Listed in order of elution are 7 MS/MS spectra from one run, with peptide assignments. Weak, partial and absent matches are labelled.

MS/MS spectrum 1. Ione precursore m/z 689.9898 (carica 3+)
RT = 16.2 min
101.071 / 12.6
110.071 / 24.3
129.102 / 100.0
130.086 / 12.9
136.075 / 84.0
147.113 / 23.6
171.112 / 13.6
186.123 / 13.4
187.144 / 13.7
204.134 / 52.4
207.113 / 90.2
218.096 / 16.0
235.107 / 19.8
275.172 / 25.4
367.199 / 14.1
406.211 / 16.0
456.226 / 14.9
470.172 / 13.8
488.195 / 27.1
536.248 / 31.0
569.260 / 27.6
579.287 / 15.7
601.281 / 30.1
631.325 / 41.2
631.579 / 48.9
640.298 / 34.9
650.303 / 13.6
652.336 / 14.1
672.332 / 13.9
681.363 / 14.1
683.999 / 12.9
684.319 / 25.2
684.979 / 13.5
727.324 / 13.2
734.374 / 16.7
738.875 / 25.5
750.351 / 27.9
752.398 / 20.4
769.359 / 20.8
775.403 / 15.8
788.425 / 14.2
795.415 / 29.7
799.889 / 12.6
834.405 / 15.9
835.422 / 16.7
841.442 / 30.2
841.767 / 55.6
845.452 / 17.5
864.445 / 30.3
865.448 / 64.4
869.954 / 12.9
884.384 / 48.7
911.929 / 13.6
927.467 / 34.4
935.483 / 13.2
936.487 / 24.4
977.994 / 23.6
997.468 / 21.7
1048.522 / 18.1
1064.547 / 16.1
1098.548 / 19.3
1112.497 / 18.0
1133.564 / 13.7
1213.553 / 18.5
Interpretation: C[+71.0371]ASHVASKTDIDEAYMAGK
ID confidence: 0.70
Peaks accounted for: y(1)-18 129.10, Y immonium 136.08, y(2) 204.13, y(8) 884.38, b(6) 640.30, b(10)^2+ 536.25, b(14)^2+ 750.35, b(5) 569.26, y(3) 275.17, parent-17^3+ 684.32, H immonium 110.07, y(1) 147.11, y(9) 997.47, y(7) 769.36, y(11) 1213.55, y(10) 1112.50, a(2) 218.10, y(4) 406.21, y(16)^3+ 579.29, b(12)^2+ 650.30, y(17)^2+ 911.93, y(2)-18 186.12, b(7) 727.32, y(1)-17 130.09, y(15)^2+ 799.89

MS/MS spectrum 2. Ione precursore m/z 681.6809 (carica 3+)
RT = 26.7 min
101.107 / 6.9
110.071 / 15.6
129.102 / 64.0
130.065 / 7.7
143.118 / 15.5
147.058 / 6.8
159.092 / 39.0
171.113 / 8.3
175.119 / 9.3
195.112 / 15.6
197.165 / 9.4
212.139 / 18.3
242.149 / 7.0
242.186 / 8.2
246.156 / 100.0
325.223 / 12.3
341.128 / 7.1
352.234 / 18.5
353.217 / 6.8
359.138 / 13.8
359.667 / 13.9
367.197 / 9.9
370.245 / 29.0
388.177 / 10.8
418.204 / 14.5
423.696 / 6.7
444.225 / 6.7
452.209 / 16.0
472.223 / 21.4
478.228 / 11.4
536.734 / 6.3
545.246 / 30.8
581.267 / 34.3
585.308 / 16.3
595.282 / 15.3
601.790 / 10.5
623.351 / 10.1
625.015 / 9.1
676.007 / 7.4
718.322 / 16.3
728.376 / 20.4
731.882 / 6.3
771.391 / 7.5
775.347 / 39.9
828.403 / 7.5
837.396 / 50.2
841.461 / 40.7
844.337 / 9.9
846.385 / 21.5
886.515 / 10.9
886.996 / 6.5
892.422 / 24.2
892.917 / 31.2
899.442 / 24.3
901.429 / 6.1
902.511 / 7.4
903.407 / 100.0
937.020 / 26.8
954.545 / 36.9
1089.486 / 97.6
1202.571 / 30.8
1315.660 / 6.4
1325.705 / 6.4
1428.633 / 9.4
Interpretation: KIQPSC[+71.0371]IIWGAGHYGDAR
ID confidence: 0.70
Peaks accounted for: y(2) 246.16, y(9) 903.41, y(10) 1089.49, y(15)^2+ 837.40, b(7) 841.46, y(7) 775.35, W immonium 159.09, b(8) 954.55, y(5) 581.27, y(16)-17^2+ 892.92, y(11) 1202.57, y(10)^2+ 545.25, b(3) 370.25, b(16)^2+ 899.44, y(16)-18^2+ 892.42, y(8) 846.39, int. PSC[+71.0371]I 472.22, b(6) 728.38, b(3)-18 352.23, int. PSC[+71.0371]II 585.31, y(6) 718.32, y(9)^2+ 452.21, H immonium 110.07, y(4) 418.20, y(6)^2+ 359.67, int. PSC[+71.0371] 359.14, y(7)^2+ 388.18, y(11)^2+ 601.79, y(1) 175.12, b(2) 242.19, int. PSC[+71.0371]IIW 771.39, parent-17^3+ 676.01, int. PSC[+71.0371]-18 341.13, int. IQ 242.15, a(1) 101.11, b(3)-17 353.22, y(8)^2+ 423.70, b(12) 1325.71, y(12) 1315.66, b(13)^2+ 731.88, y(10)-17^2+ 536.73, y(16)^2+ 901.43

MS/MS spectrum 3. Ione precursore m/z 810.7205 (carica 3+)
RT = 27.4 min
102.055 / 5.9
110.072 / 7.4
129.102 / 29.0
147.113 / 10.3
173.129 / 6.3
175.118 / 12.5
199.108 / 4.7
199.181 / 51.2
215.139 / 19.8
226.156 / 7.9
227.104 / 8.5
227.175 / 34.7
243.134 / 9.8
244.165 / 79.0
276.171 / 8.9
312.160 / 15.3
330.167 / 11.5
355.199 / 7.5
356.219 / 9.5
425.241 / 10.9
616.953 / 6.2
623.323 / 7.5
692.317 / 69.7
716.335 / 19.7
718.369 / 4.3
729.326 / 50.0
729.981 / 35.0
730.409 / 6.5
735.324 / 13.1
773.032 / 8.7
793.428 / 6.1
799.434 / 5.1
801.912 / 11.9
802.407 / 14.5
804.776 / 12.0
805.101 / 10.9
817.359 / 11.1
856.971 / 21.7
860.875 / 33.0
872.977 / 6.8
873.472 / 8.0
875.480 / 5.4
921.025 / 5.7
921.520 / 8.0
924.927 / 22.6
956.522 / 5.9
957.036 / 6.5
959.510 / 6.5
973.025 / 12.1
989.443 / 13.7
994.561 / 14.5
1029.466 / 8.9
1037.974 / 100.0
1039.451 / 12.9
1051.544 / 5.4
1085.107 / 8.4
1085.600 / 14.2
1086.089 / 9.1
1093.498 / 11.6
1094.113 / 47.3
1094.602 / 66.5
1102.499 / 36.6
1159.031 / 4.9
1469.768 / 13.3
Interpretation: IIEPEKSSDLQMFC[+71.0371]DRYER
ID confidence: 0.65
Peaks accounted for: y(16)^2+ 1037.97, y(16)^3+ 692.32, a(2) 199.18, y(17)^2+ 1102.50, b(2) 227.18, y(13)^2+ 860.88, y(14)^2+ 924.93, y(10)^2+ 716.34, y(15)^2+ 989.44, y(1) 175.12, y(17)-18^2+ 1093.50, y(12)^2+ 817.36, b(3) 356.22, y(16)-17^2+ 1029.47, int. PEK 355.20, y(4) 623.32, E immonium 102.06, y(18)^2+ 1159.03

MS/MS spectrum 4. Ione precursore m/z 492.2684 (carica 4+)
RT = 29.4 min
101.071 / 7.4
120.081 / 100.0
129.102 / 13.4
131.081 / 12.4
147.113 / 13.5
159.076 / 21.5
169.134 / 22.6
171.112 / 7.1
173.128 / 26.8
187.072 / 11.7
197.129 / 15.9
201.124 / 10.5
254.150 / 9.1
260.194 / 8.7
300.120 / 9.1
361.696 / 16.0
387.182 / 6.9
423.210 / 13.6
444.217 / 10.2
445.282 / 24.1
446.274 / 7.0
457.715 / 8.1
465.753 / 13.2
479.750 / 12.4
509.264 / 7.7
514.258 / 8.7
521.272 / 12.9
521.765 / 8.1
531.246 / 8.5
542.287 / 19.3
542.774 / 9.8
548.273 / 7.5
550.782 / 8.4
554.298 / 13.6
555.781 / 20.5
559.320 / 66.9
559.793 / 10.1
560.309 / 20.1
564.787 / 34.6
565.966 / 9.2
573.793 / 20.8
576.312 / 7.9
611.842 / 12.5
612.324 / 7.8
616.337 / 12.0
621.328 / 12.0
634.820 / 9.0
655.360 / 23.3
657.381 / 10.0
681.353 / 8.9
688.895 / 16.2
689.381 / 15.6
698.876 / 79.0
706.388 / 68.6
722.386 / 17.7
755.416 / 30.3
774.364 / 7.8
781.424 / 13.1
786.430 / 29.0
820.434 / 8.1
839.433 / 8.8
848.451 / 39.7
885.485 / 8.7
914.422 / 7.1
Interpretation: TRDASKDALTSIFNGQIK picked at isotope +1
ID confidence: 0.99
Peaks accounted for: F immonium 120.08, y(6) 706.39, y(5) 559.32, b(11)-18^2+ 564.79, y(4) 445.28, b(11)^2+ 573.79, y(5)-17 542.29, b(8)^2+ 423.21, y(1) 147.11, y(1)-18 129.10, b(10)-18^2+ 521.27, b(9)^2+ 479.75, b(12)-18^2+ 621.33, b(4) 444.22, y(2) 260.19, b(5) 531.25, b(10)-17^2+ 521.77, b(7) 774.36, Q immonium 101.07

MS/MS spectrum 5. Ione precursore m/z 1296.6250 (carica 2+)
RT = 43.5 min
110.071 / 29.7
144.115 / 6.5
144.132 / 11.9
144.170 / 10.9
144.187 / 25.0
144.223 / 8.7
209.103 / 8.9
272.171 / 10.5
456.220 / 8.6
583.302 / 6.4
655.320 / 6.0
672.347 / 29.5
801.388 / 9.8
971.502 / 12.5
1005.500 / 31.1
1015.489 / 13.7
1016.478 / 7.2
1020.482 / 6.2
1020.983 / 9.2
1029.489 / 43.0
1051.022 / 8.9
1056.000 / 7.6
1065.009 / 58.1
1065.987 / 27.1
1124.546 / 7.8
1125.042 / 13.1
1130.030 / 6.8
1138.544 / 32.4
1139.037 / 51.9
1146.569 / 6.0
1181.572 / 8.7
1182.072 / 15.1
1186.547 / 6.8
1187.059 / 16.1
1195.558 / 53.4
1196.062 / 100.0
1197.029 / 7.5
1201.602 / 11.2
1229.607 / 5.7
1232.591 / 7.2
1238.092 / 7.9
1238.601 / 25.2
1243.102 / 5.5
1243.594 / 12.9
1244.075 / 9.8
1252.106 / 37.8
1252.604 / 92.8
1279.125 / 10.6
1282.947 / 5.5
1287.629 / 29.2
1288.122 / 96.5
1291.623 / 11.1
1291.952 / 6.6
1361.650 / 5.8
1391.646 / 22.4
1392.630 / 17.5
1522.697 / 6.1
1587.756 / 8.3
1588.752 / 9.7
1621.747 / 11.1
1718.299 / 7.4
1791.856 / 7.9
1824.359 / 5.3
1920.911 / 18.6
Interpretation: ETASFEALRPSSDMVGLEHAFNLA
ID confidence: 0.99
Peaks accounted for: b(22)^2+ isotope 1196.06, parent-17^2+ 1288.12, b(23)^2+ isotope 1252.60, b(20)^2+ 1065.01, b(22)^2+ 1195.56, b(21)^2+ isotope 1139.04, b(19)^2+ 1029.49, b(23)^2+ 1252.11, b(21)^2+ 1138.54, b(9) 1005.50, H immonium 110.07, y(6) 672.35, parent-18^2+ 1287.63, b(13) 1391.65, b(18) 1920.91, b(22)-17^2+ 1187.06, y(22)^2+ isotope 1182.07, b(23)-17^2+ 1243.59, y(9) 971.50, y(11) 1201.60, b(15) 1621.75, y(7) 801.39, y(15) isotope 1588.75, b(19)-17^2+ 1020.98, int. HA 209.10, y(22)^2+ 1181.57, y(15) 1587.76, b(17) 1791.86, b(20)-18^2+ 1056.00, b(22)-18^2+ 1186.55, b(21)-17^2+ 1130.03, b(19)-18^2+ 1020.48, b(14) 1522.70, y(6)-17 655.32, b(23)-18^2+ 1243.10

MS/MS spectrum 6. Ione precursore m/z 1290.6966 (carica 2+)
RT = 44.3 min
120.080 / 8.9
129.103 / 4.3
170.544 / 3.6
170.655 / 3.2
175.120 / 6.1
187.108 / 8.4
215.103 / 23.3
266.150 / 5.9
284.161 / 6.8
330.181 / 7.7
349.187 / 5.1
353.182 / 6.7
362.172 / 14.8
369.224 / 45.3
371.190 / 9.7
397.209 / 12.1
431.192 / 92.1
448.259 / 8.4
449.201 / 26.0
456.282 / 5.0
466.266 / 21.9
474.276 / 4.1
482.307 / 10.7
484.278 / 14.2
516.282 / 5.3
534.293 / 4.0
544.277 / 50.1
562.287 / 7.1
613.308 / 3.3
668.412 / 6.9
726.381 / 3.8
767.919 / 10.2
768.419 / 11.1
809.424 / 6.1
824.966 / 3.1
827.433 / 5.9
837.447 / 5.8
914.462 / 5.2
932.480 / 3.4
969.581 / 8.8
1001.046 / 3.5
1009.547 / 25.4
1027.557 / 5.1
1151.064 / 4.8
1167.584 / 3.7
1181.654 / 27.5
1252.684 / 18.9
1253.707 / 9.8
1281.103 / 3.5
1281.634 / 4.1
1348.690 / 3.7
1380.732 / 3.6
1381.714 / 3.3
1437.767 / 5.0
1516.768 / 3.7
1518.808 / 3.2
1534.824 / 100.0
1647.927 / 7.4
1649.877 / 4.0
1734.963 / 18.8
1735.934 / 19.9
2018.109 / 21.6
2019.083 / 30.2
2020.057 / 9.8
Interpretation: DVFSIPSVSLPGQAPDTTVSVLPPR picked at isotope +1
ID confidence: 0.99
Peaks accounted for: y(15) 1534.82, b(4)-18 431.19, b(5)-18 544.28, y(3) 369.22, y(11) 1181.65, b(4) 449.20, y(20)^2+ 1009.55, b(2) 215.10, y(20) 2018.11, y(12) 1252.68, y(17) 1734.96, b(3) 362.17, int. PSVSL 484.28, y(15)^2+ isotope 768.42, y(4) 482.31, y(15)^2+ 767.92, F immonium 120.08, y(9) 969.58, a(2) 187.11, y(16) 1647.93, b(5) 562.29, y(6) 668.41, int. PSV 284.16, y(1) 175.12, b(8)-18 827.43, int. PSV-18 266.15, b(9)-18 914.46, b(10)-18 1027.56, y(14) 1437.77, a(5) 534.29, y(13) 1380.73, y(20)-17^2+ 1001.05, b(9) 932.48, b(14)-17 1381.71

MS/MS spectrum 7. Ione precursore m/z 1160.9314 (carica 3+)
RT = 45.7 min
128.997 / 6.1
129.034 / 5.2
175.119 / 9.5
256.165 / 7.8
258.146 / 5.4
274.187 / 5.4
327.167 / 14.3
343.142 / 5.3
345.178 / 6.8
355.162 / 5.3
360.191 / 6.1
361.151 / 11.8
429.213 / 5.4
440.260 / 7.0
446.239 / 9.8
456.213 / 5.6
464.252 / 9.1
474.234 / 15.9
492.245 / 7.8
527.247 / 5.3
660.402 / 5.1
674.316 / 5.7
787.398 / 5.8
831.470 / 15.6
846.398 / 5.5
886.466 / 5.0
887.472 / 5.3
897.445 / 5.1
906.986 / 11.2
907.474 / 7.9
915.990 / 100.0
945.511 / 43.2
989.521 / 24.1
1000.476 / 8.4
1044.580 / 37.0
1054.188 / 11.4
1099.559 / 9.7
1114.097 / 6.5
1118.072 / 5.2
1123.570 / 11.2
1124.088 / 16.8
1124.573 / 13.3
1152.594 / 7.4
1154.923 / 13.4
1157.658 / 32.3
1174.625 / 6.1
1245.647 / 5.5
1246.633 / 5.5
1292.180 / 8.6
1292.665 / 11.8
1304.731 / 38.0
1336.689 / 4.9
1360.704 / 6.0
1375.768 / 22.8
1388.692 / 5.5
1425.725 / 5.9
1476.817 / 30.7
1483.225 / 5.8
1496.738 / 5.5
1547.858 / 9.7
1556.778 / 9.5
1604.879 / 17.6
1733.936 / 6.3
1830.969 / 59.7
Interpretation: LAALFDEHGALDRLQGFVSGHACALYGLNPPAR picked at isotope +1
ID confidence: 0.90
Peaks accounted for: parent-17^3+ 1154.92, y(1) 175.12, y(25)^2+ 1292.18, b(3) 256.17, y(4) 440.26, y(21)^2+ 1114.10, y(11) 1174.63, y(26)^2+ 1360.70, y(12) 1245.65, y(8) 887.47, b(21)^2+ 1118.07, b(8) 897.45

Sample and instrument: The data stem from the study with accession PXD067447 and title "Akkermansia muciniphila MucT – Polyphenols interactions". The sample derives from Akkermansia muciniphila ATCC BAA-835. Conditions of this sample: strain: MucT (ATCC BAA-835); material: cells; medium: basal medium; treatment: vehicle control; time: 12 h. Digestion was done with trypsin. MS/MS on Orbitrap Exploris 480, fragmentation by HCD.